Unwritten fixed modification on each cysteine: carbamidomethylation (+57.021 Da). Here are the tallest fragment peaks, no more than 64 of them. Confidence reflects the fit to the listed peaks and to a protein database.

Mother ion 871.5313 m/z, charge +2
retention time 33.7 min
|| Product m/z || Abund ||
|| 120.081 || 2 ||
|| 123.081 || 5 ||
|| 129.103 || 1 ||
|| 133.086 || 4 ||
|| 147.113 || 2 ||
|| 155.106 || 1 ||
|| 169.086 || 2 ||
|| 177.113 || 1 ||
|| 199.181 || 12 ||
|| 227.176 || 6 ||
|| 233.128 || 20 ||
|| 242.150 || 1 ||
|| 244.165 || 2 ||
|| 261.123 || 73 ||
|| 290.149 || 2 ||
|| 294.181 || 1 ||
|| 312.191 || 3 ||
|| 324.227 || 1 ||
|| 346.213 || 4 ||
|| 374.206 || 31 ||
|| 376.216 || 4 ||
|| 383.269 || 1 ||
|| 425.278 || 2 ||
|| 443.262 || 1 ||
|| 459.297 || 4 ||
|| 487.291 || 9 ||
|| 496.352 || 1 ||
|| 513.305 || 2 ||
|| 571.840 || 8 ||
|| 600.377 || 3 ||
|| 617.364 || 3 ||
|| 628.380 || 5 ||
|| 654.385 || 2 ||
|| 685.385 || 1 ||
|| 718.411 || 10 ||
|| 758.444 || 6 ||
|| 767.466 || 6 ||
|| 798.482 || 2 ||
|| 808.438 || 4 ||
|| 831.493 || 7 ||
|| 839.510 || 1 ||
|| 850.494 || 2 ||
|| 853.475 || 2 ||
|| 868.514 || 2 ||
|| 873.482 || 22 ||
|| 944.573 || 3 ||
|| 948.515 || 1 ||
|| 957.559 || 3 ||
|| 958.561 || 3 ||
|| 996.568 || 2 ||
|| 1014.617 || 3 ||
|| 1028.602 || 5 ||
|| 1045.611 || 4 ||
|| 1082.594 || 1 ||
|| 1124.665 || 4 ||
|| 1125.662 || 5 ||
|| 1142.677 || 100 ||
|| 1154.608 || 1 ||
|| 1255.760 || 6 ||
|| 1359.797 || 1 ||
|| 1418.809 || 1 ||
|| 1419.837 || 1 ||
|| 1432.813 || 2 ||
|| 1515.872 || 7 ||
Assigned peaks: 129.103 (y1-H2O); 147.113 (y1); 199.181 (a2); 227.176 (b2); 233.128 (int(PY-CO)); 242.150 (int(QL)); 261.123 (int(PY)); 294.181 (int(IPT-H2O)); 312.191 (int(IPT)); 324.227 (b3); 374.206 (int(IPY)); 376.216 (y3); 425.278 (int(IPTL)); 459.297 (a4); 487.291 (b4); 571.840 (y10^2); 600.377 (b5); 617.364 (y5); 628.380 (y11^2); 654.385 (int(PTLITQ)); 718.411 (y6); 758.444 (y13^2); 798.482 (b7); 831.493 (y7); 944.573 (y8); 1028.602 (y9-NH3); 1045.611 (y9); 1124.665 (y10-H2O); 1125.662 (y10-NH3); 1142.677 (y10); 1255.760 (y11); 1418.809 (y12); 1515.872 (y13)
First choice: IIPYIPTLITQLTQK (firm)
Modified residues: none
Formula: C83H140N18O22
Precursor error: +5.2 ppm
Share of listed intensity explained: 80%
Species: Homo sapiens
Order not shown by the fragments: Q11-L12, T13-Q14

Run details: Source species: Homo sapiens. Experimental condition: run type: fraction series; strain: HEK293; material: cells; fraction: 20. The fragments were produced by HCD.